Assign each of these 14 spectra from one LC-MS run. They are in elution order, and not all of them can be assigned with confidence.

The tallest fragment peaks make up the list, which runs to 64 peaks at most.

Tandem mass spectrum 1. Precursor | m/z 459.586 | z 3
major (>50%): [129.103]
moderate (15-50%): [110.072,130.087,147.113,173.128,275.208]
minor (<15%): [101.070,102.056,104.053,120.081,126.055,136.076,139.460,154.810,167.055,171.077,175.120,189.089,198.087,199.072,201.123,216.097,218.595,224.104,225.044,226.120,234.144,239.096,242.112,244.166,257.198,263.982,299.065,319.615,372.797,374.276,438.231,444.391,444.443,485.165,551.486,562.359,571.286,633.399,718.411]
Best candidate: QSGDDKLASTVKK (prob. 95%)
Identified fragments: y1 at 147.113, y2 at 275.208, y3 at 374.276, y5 at 562.359, y6 at 633.399, b2 at 216.097, y1-H2O at 129.103, y1-NH3 at 130.087, y2-H2O at 257.198, b2-H2O at 198.087, b2-NH3 at 199.072, b5-H2O at 485.165, a1 at 101.070

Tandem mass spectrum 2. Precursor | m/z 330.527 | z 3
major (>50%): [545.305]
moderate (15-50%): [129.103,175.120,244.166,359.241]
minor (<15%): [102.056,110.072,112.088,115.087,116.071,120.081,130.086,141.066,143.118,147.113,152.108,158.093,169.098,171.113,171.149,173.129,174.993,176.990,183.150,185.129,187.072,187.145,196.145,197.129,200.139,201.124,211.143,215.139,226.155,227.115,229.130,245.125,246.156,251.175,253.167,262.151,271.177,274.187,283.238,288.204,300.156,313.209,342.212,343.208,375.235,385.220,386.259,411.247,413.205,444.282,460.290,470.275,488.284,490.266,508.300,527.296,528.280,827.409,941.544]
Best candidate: TIVVSESVR (prob. 55%) or something else (prob. 45%)
Identified fragments: y1 at 175.120, y2 at 274.187, y4 at 490.266, b2 at 215.139, y1-NH3 at 158.093, y3-H2O at 343.208, b2-H2O at 197.129, a2 at 187.145, immonium E at 102.056, immonium R-NH3 at 112.088

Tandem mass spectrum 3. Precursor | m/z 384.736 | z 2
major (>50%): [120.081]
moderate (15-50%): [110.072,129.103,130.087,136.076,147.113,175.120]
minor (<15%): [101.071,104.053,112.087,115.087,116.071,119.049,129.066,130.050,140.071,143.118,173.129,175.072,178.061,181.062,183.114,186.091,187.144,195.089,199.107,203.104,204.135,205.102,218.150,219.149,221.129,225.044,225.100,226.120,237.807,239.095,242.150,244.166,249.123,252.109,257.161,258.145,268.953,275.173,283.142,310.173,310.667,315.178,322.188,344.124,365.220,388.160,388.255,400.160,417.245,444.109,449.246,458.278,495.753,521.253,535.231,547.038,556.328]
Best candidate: unidentified

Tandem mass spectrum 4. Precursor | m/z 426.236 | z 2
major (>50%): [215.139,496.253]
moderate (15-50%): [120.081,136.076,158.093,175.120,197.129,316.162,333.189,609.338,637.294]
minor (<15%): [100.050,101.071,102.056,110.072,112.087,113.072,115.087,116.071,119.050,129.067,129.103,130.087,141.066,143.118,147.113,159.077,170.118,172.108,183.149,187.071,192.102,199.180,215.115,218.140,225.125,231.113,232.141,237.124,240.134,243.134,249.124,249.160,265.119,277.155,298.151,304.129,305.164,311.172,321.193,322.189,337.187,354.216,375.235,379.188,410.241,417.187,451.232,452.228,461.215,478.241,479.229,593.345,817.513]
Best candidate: ELIYTGR (prob. 90%)
Identified fragments: y1 at 175.120, y2 at 232.141, y3 at 333.189, y4 at 496.253, y5 at 609.338, b2 at 243.134, y1-NH3 at 158.093, y2-NH3 at 215.115, y3-NH3 at 316.162, y4-H2O at 478.241, y4-NH3 at 479.229, b2-H2O at 225.125, a1 at 102.056, a2 at 215.139, int(TG-H2O) at 141.066, int(TG) at 159.077, int(YT-CO) at 237.124, int(IY-CO) at 249.160, int(YT) at 265.119, int(IY) at 277.155, immonium R-NH3 at 112.087, immonium Y at 136.076

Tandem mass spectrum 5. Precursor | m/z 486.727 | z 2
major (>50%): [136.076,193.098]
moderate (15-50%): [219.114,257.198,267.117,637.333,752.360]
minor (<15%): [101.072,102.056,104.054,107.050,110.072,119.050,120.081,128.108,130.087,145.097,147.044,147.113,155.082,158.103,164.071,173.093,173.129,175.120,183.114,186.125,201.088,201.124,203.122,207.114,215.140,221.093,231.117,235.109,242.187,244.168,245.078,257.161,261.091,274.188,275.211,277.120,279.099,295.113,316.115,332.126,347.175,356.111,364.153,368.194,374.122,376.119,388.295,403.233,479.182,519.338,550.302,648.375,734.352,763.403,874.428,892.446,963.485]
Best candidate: YDGSVFER (prob. 45%) or something else (prob. 55%)
Identified fragments: y1 at 175.120, y4 at 550.302, y5 at 637.333, b2 at 279.099, b2-H2O at 261.091, immonium E at 102.056, immonium F at 120.081, immonium Y at 136.076
Likely co-fragmented peptide: YMVTAEDEMLKK, 3+, precursor 486.57. Ions: y1 at 147.113, b2 at 295.113, y3 at 388.295, y5 at 648.375, y6 at 763.403, y7 at 892.446, y8 at 963.485

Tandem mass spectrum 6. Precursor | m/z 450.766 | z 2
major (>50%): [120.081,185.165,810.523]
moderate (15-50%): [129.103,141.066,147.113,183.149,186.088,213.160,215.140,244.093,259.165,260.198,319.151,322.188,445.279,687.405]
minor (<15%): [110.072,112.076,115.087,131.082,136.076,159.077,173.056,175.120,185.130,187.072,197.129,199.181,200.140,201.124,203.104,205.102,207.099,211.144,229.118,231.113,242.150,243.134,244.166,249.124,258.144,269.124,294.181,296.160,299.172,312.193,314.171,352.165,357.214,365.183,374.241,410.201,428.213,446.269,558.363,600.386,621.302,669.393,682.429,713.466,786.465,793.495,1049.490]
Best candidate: unknown
Part of the spectrum fits: ADGAIIPLSRPLK, 3+, precursor 450.94. Ions: y1 at 147.113, b2 at 187.072, b3 at 244.093, y2 at 260.198, b5 at 428.213, y5 at 600.386, y6 at 713.466, y7 at 810.523

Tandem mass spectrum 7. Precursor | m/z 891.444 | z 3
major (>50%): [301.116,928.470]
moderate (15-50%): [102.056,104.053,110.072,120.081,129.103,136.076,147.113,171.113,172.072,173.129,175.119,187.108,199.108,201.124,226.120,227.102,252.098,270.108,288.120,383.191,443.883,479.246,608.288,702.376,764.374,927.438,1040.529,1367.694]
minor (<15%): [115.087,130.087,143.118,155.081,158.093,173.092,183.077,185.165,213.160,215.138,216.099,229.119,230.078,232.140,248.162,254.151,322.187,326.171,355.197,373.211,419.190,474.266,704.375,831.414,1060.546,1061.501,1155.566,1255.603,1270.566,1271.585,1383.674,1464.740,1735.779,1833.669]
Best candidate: no confident match
Part of the spectrum fits: EASLLDDIYGVESGSTK, 2+, precursor 892.43. Ions: y1 at 147.113, y2 at 248.162, b3 at 288.120, y5 at 479.246, y6 at 608.288, y8 at 764.374, y9 at 927.438, y10 at 1040.529

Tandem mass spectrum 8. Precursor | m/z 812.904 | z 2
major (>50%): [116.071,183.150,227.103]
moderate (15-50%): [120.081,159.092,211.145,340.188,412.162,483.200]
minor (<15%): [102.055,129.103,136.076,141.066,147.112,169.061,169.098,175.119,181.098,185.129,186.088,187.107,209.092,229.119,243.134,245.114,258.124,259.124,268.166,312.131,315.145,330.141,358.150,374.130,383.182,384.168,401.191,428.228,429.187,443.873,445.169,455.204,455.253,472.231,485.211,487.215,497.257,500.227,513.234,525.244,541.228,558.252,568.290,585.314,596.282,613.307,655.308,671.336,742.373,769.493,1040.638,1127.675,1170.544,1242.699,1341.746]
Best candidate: ANGWAILDSGNAPIEP (prob. 90%)
Identified fragments: y1 at 116.071, y2 at 245.114, y4 at 455.253, b2 at 186.088, b4 at 429.187, b5 at 500.227, b6 at 613.307, b12 at 1170.544, y2-H2O at 227.103, y3-H2O at 340.188, b2-NH3 at 169.061, b4-NH3 at 412.162, b5-NH3 at 483.200, b6-NH3 at 596.282, a4 at 401.191, a5 at 472.231, a6 at 585.314, int(AP) at 169.098, int(PI-CO) at 183.150, int(AI) at 185.129, int(PI) at 211.145, int(LD) at 229.119, int(IE) at 243.134, int(WA) at 258.124, int(GWA) at 315.145, int(SGNA) at 330.141, int(NGW) at 358.150, int(DSGN) at 374.130, int(GWAI) at 428.228, immonium E at 102.055, immonium W at 159.092

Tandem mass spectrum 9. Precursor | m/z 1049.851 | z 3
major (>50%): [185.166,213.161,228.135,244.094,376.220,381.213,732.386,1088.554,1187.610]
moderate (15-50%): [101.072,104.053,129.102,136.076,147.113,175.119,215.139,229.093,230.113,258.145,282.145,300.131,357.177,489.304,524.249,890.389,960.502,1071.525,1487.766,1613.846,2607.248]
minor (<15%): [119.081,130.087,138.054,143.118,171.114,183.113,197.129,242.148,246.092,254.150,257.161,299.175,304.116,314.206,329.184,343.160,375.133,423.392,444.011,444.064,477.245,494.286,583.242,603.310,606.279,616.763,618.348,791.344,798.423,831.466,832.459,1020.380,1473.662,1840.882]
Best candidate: VITDSMNEMATGAVQINNAVQEVNEITQK (prob. 90%)
Identified fragments: y1 at 147.113, y3 at 376.220, y4 at 489.304, y5 at 618.348, y6 at 732.386, y7 at 831.466, y8 at 960.502, y9 at 1088.554, y10 at 1187.610, b2 at 213.161, b3 at 314.206, b8 at 890.389, y1-H2O at 129.102, y1-NH3 at 130.087, y2-H2O at 257.161, y2-NH3 at 258.145, y9-NH3 at 1071.525, a2 at 185.166, int(AV-CO) at 143.118, int(AV) at 171.114, int(IT-H2O) at 197.129, int(IT) at 215.139, int(VQ) at 228.135, int(NN) at 229.093, int(TQ) at 230.113, int(QI) at 242.148, int(NE) at 244.094, int(MN) at 246.092, int(NNA) at 300.131, int(TDS) at 304.116, int(TGAV) at 329.184, int(EVN) at 343.160, int(VQE) at 357.177, int(MNE) at 375.133, immonium Q at 101.072, immonium M at 104.053

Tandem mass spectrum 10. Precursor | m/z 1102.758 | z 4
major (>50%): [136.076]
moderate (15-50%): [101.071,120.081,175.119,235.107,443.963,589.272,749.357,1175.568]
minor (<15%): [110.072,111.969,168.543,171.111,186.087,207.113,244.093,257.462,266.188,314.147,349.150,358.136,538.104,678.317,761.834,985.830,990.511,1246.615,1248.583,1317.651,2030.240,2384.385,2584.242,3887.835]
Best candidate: no confident match

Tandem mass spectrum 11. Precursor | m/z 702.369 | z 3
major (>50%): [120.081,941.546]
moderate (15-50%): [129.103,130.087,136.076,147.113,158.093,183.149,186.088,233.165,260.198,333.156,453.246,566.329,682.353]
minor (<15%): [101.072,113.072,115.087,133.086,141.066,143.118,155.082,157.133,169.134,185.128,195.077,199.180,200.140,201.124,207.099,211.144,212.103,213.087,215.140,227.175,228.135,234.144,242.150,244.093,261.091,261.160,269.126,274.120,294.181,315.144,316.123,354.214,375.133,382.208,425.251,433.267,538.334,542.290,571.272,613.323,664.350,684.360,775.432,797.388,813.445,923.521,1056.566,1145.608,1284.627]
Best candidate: unknown

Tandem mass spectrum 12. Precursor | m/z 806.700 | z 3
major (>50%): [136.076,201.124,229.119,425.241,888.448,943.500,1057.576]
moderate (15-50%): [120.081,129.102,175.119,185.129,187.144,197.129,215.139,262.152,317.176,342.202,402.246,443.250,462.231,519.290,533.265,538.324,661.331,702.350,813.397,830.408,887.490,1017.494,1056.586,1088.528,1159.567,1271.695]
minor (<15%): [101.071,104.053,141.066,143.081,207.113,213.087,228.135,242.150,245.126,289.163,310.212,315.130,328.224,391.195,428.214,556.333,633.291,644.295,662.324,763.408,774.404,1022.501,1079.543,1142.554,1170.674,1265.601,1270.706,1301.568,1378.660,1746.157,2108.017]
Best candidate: unknown
Part of the spectrum fits: DIITLLIQNADINR, 2+, precursor 806.46. Ions: y1 at 175.119, b2 at 229.119, y2 at 289.163, b3 at 342.202, y3 at 402.246, b4 at 443.250, b5 at 556.333, y6 at 702.350, y7 at 830.408, y8 at 943.500, y9 at 1056.586, y11 at 1270.706

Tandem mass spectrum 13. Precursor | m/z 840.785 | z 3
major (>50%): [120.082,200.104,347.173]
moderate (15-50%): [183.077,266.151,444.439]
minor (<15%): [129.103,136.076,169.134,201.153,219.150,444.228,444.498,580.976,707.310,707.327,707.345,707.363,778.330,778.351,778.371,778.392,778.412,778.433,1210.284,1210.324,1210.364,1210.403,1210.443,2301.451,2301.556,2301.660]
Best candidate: unknown

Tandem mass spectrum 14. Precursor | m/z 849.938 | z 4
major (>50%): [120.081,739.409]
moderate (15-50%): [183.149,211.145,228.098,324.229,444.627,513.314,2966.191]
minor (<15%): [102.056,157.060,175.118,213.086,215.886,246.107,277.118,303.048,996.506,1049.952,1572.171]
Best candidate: SSAVAGLAQMENPDIVPLLAEFFEQPEPQLR (prob. 60%) or something else (prob. 40%)
Identified fragments: y1 at 175.118, y4 at 513.314, y6 at 739.409, y8 at 996.506, b3 at 246.107, b2-H2O at 157.060, b3-H2O at 228.098, int(PL-CO) at 183.149, int(PL) at 211.145, int(PD) at 213.086, int(EF) at 277.118, int(PLL) at 324.229, immonium E at 102.056, immonium F at 120.081

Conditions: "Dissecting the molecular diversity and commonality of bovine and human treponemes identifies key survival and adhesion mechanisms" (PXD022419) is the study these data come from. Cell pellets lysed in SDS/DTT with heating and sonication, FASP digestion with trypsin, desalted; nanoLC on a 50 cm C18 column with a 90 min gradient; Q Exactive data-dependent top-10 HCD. Sample details: material: cell pellet. For digestion, trypsin was used. Measurements were performed with Q Exactive as the instrument.